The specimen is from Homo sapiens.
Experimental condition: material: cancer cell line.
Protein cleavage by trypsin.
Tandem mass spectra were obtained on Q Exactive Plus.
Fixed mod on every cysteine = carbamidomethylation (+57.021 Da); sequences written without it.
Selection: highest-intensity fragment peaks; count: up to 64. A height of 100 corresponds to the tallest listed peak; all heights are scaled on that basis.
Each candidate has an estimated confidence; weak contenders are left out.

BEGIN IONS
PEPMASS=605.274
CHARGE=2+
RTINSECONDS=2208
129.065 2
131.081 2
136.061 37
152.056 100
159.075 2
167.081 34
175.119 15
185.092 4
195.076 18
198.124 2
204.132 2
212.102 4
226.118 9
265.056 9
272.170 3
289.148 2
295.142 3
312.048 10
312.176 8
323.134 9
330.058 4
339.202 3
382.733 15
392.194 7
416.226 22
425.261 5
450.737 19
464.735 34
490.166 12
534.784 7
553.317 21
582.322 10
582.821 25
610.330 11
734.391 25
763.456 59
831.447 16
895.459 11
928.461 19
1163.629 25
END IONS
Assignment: INEY[Phospho]GQIHR
Reliability: probable, 90%
Formula: C49H77N16O18P
Theoretical neutral mass: 1208.5339 Da
Share of listed intensity explained: 10%
Bonds covered: 5 of 8
Organism: Homo sapiens
Measured neutral mass: 1208.533 Da
Matched peaks: 553.317 y(4); 175.119 y(1); 610.330 y(5); 312.176 y(2); 425.261 y(3)